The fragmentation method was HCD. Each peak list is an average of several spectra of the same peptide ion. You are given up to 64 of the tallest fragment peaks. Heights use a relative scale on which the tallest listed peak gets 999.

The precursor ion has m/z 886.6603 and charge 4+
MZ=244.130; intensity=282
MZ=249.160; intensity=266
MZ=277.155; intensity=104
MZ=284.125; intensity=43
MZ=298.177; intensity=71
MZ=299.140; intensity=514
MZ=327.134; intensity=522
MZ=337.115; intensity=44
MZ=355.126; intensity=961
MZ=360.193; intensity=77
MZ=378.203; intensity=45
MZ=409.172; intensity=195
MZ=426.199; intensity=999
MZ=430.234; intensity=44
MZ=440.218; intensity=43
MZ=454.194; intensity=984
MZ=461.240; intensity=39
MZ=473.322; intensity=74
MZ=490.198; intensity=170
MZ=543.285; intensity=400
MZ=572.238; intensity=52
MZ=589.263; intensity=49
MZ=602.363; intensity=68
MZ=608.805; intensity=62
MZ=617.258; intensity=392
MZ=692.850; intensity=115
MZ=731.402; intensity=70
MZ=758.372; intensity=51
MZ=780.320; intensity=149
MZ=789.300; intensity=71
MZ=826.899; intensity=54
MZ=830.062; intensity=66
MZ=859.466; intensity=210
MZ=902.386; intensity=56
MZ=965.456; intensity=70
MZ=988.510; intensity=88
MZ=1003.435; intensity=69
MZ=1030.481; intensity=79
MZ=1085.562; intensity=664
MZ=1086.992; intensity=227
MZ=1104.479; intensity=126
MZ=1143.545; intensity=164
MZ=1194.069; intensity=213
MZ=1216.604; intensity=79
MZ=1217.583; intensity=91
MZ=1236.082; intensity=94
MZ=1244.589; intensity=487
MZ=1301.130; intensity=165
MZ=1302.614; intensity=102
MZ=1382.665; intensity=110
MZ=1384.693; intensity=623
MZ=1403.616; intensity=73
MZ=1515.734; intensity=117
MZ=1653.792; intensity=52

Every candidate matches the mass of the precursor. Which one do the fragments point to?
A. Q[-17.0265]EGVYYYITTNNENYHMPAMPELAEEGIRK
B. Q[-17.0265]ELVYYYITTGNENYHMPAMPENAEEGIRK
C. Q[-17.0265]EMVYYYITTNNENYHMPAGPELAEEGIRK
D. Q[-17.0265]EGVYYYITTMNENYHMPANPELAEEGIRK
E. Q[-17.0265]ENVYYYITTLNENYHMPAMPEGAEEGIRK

Answer: E
For the b and y ions, the match counts are 3 for A, 3 for B, 4 for C, 3 for D and 27 for E.

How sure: secure, 99%
Marked peaks:
249.160 internal YI-CO
277.155 internal YI
284.125 internal PEG
327.134 a3+
337.115 b3-H2O+
355.126 b3+
360.193 internal YIT-H2O
378.203 internal YIT
426.199 a4+
430.234 y8++
440.218 internal YYI
454.194 b4+
473.322 y4+
490.198 internal YYY
543.285 y10++
589.263 a5+
602.363 y5+
608.805 y11++
617.258 b5+
692.850 y13++
731.402 y6+
758.372 y14++
780.320 b6+
826.899 y15++
830.062 y22+++
859.466 y8+
965.456 y17++
988.510 y9+
1085.562 y10+
1086.992 y19++
1143.545 y20++
1194.069 y21++
1216.604 y11+
1236.082 y22-NH3++
1244.589 y22++
1301.130 y23++
1382.665 y24++
1384.693 y13+
1515.734 y14+